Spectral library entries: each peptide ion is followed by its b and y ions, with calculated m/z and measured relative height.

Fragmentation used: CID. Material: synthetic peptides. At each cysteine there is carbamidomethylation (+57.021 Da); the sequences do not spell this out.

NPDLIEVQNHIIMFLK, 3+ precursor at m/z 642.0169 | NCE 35
[204.136,5] = y3^2, [212.103,46] = b2, [260.197,10] = y2
[326.199,17] = y5^2, [327.130,30] = b3, [407.265,7] = y3
[440.214,116] = b4, [451.270,17] = y7^2, [508.292,88] = y8^2
[538.306,32] = y4, [553.298,61] = b5, [572.321,143] = y9^2
[580.788,41] = b10^2, [621.855,330] = y10^2, [651.390,45] = y5
[682.341,52] = b6, [686.376,771] = y11^2, [693.872,36] = b12^2
[742.918,798] = y12^2, [764.474,60] = y6, [781.409,34] = b7
[799.460,1000] = y13^2, [832.927,34] = b14^2, [856.974,440] = y14^2
[889.469,14] = b15^2, [901.533,21] = y7, [905.500,50] = y15^2
[909.468,14] = b8, [1015.576,11] = y8, [1023.511,8] = b9
[1143.634,9] = y9, [1242.703,2] = y10, [1273.654,2] = b11
[1371.745,1] = y11, [1386.738,1] = b12, [1664.846,2] = b14

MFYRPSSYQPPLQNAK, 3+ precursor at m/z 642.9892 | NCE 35
[218.150,2] = y2, [279.116,47] = b2, [287.171,2] = y5^2
[332.193,19] = y3, [335.698,41] = y6^2, [348.170,5] = b5^2
[384.224,856] = y7^2, [391.686,5] = b6^2, [435.202,11] = b7^2
[442.180,26] = b3, [448.253,50] = y8^2, [460.251,15] = y4
[516.734,95] = b8^2, [529.785,50] = y9^2, [573.301,31] = y10^2
[573.336,31] = y5, [580.763,856] = b9^2, [598.281,60] = b4
[629.290,135] = b10^2, [665.344,33] = y12^2, [670.388,182] = y6
[677.816,20] = b11^2, [695.333,3] = b5, [734.358,12] = b12^2
[743.394,23] = y13^2, [767.441,1000] = y7, [782.365,19] = b6
[798.387,24] = b13^2, [824.926,281] = y14^2, [855.409,12] = b14^2
[869.397,65] = b7, [890.927,31] = b15^2, [895.500,28] = y8
[898.460,97] = y15^2, [1032.461,86] = b8, [1058.563,7] = y9
[1160.519,279] = b9

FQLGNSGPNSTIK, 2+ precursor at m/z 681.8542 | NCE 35
[260.197,30] = y2, [276.134,415] = b2, [330.190,3] = y6^2
[361.245,41] = y3, [389.218,136] = b3, [402.217,5] = y8^2
[446.240,29] = b4, [448.277,39] = y4, [459.238,14] = y9^2
[544.291,152] = y11^2, [560.283,78] = b5, [562.320,17] = y5
[608.320,63] = y12^2, [647.315,94] = b6, [659.372,187] = y6
[704.336,21] = b7, [716.394,398] = y7, [801.389,6] = b8
[803.426,299] = y8, [915.432,17] = b9, [917.469,154] = y9
[974.490,635] = y10, [1002.464,17] = b10, [1087.574,1000] = y11
[1103.512,27] = b11, [1215.633,6] = y12, [1216.596,67] = b12

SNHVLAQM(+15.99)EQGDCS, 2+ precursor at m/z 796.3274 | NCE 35
[266.081,219] = y2, [339.141,91] = b3, [381.107,51] = y3
[438.129,471] = y4, [438.210,471] = b4, [449.216,3] = b8^2
[513.737,24] = b9^2, [551.294,731] = b5, [566.188,256] = y5
[577.767,92] = b10^2, [606.277,36] = b11^2, [622.331,581] = b6
[663.791,291] = b12^2, [695.230,258] = y6, [743.806,1000] = b13^2
[750.389,679] = b7, [752.811,26] = y13^2, [842.266,511] = y7
[897.425,399] = b8, [970.324,462] = y8, [1026.467,428] = b9
[1041.361,834] = y9, [1154.445,964] = y10, [1154.526,964] = b10
[1211.547,173] = b11, [1253.514,48] = y11, [1326.574,568] = b12
[1390.573,18] = y12, [1486.605,3] = b13

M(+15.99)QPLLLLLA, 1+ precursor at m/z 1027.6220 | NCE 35
[316.223,1] = y3, [373.154,2] = b3, [429.307,1] = y4
[486.238,17] = b4, [542.391,2] = y5, [599.322,55] = b5
[655.475,2] = y6, [712.406,191] = b6, [752.528,104] = y7
[825.490,479] = b7, [880.587,2] = y8, [938.574,1000] = b8

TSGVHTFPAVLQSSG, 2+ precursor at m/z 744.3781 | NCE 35
[246.108,1] = b3, [250.103,38] = y3, [345.177,8] = b4
[365.680,1] = b7^2, [378.162,115] = y4, [414.206,1] = b8^2
[449.725,7] = b9^2, [482.236,28] = b5, [491.246,287] = y5
[499.259,104] = b10^2, [555.801,259] = b11^2, [572.293,34] = y11^2
[583.283,40] = b6, [590.314,88] = y6, [619.830,517] = b12^2
[621.828,13] = y12^2, [650.338,75] = y13^2, [661.352,16] = y7
[663.346,661] = b13^2, [693.854,21] = y14^2, [706.862,284] = b14^2
[730.352,361] = b7, [758.404,317] = y8, [827.405,20] = b8
[898.442,182] = b9, [905.473,30] = y9, [997.510,1000] = b10
[1006.520,17] = y10, [1110.594,545] = b11, [1143.579,23] = y11
[1238.653,267] = b12, [1242.648,3] = y12, [1299.669,5] = y13
[1325.685,8] = b13, [1386.701,1] = y14

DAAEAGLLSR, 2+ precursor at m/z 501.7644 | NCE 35
[175.119,61] = y1, [187.071,200] = b2, [258.108,252] = b3
[262.151,440] = y2, [273.174,8] = y5^2, [308.692,2] = y6^2
[373.214,12] = y7^2, [375.235,436] = y3, [387.151,390] = b4
[408.732,291] = y8^2, [444.251,14] = y9^2, [458.188,522] = b5
[488.319,157] = y4, [515.210,69] = b6, [545.341,1000] = y5
[616.378,875] = y6, [628.294,293] = b7, [741.378,332] = b8
[745.420,424] = y7, [816.457,241] = y8, [828.410,86] = b9
[887.495,1] = y9